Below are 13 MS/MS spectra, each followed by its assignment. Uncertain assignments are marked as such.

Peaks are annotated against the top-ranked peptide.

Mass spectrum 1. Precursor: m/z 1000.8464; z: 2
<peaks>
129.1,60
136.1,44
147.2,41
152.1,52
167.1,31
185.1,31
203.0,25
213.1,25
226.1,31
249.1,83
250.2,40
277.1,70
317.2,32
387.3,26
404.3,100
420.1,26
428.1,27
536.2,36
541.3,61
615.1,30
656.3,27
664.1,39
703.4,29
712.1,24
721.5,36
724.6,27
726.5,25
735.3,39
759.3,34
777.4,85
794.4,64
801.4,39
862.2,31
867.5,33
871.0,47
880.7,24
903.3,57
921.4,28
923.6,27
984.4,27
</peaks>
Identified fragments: none
Ranked matches: no reliable match

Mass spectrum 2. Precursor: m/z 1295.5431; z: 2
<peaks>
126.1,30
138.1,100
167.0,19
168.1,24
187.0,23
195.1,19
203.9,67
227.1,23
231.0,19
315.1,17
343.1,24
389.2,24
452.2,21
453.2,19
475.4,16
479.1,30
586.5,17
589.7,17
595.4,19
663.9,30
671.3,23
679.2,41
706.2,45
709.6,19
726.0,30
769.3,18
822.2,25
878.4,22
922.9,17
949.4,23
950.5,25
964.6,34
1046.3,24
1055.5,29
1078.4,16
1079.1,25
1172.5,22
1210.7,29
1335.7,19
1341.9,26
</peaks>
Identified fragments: none
Ranked matches: no confident match

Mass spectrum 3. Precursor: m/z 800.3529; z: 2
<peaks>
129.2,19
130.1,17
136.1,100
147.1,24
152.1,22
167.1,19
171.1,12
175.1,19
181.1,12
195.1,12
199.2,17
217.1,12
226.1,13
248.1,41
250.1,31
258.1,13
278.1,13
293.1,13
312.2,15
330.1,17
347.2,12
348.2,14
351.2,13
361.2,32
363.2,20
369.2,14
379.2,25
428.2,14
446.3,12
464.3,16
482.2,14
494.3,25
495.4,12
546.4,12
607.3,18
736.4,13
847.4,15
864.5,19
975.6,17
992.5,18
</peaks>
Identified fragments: none
Ranked matches: no peptide assigned

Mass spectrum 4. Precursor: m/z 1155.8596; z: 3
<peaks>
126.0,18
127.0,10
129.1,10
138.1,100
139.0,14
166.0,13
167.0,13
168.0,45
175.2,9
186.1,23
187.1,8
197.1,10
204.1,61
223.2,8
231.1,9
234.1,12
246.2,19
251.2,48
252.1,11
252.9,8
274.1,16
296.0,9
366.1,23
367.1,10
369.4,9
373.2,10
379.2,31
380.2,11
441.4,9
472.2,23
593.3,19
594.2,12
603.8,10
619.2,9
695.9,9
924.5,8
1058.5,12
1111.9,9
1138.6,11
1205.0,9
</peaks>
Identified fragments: none
Ranked matches: none found

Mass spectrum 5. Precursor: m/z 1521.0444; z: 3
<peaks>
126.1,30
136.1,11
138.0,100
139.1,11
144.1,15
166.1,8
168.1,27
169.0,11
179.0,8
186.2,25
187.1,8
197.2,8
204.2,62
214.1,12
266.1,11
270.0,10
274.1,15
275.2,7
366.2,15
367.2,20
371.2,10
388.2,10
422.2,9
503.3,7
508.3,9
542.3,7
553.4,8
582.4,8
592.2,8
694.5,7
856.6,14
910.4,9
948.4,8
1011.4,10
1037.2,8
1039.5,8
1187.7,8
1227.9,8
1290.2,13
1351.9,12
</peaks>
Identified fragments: none
Ranked matches: no peptide assigned

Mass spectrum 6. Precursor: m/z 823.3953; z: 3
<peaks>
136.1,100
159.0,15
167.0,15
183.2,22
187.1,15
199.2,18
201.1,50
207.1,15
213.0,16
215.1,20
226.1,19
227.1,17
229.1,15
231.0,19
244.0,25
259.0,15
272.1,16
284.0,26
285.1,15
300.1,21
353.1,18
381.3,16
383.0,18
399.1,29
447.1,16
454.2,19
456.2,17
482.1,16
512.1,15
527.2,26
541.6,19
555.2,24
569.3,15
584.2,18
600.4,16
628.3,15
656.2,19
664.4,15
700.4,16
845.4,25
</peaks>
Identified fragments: none
Ranked matches: no reliable match

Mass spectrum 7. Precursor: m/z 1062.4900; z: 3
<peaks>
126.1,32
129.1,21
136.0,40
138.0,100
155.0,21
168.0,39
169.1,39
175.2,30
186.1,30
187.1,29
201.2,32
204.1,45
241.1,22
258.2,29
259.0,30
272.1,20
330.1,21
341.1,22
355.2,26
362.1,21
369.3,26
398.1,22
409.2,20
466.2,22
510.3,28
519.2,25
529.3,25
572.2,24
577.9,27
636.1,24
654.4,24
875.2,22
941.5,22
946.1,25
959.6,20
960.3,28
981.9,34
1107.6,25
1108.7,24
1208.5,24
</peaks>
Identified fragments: none
Ranked matches: unidentified

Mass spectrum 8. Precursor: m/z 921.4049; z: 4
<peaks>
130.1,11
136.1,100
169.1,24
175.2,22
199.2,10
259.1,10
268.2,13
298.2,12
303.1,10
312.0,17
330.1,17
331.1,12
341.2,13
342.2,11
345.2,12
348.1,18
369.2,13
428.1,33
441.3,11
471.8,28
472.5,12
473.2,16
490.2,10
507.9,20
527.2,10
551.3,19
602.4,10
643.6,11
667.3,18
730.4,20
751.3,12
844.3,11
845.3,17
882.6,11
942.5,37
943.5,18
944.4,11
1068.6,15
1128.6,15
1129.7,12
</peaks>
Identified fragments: none
Ranked matches: unidentified

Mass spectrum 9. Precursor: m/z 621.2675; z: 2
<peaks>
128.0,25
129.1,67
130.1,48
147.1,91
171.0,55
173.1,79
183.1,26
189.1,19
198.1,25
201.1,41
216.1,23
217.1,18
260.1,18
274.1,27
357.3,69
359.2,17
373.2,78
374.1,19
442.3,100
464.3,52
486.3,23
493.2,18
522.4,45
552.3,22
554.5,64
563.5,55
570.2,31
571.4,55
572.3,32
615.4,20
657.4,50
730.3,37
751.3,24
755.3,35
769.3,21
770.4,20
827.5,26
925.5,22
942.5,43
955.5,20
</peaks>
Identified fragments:
171.0,b2-18 or y1-18
189.1,y1 or b2
373.2,y3
374.1,y3+i
442.3,y4-98
486.3,b5
615.4,b6
755.3,y7-98
955.5,y9-98 or b10-98
Ranked matches:
1. TSSLPESS[Phospho]PSK[Acetyl] (70%)
2. TS[Phospho]SLPESSPSK[Acetyl] (10%)
3. TSSLPES[Phospho]SPSK[Acetyl] (5%)
The site of the modification is ambiguous.

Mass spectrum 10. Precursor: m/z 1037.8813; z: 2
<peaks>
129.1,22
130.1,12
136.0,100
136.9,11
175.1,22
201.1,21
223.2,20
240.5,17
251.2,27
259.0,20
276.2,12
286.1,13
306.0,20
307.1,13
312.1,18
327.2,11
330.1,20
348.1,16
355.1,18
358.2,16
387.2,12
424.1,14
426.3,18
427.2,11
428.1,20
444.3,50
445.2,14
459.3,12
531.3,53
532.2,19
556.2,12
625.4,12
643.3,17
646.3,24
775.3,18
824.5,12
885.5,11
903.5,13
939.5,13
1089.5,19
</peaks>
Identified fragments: none
Ranked matches: no peptide assigned

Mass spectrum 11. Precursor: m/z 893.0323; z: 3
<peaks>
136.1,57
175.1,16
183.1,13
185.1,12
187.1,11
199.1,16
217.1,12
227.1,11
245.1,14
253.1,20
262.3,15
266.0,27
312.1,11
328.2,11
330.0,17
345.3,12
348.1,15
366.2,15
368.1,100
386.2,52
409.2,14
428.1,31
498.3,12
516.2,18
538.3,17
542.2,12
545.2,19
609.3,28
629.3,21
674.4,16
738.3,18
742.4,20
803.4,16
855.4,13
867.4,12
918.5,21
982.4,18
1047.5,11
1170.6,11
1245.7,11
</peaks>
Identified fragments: none
Ranked matches: unidentified

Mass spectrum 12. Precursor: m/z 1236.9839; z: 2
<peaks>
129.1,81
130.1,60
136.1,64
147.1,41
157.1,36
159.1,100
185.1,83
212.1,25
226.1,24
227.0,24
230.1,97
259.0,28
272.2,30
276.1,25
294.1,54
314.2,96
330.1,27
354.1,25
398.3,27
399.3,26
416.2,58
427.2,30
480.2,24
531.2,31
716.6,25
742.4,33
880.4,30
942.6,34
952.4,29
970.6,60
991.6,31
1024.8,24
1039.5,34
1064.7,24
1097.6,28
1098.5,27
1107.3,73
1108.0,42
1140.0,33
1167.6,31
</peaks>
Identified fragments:
129.1,y1-18
147.1,y1
157.1,a2
159.1,imm(W)
185.1,b2
276.1,y2-18
294.1,y2
314.2,b3
427.2,b4
480.2,y3
952.4,b8-18
970.6,b8
1039.5,b9-98
1167.6,b10-98
Ranked matches:
1. IAELEEERS[Phospho]QGSTSNS[Phospho]DWM[Oxidation]K (35%)
2. IAELEEERS[Phospho]QGSTS[Phospho]NSDWM[Oxidation]K (15%)
3. IAELEEERS[Phospho]QGST[Phospho]SNSDWM[Oxidation]K (10%)
4. IAELEEERS[Phospho]QGS[Phospho]TSNSDWM[Oxidation]K (10%)
The site of the modification is ambiguous.

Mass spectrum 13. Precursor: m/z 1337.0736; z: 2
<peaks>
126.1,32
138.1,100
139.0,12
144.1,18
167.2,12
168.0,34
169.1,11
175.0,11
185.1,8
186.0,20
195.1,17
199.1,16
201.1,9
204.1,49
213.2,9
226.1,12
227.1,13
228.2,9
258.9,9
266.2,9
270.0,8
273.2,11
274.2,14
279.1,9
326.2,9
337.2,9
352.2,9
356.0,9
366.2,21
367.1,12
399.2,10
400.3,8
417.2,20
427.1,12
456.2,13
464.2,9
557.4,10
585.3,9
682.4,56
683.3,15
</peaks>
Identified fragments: none
Ranked matches: no reliable match

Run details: Organism: Mus musculus. Instrument for these spectra: Orbitrap Fusion Lumos. Fragments were measured at unit resolution, so match them within 0.5 m/z.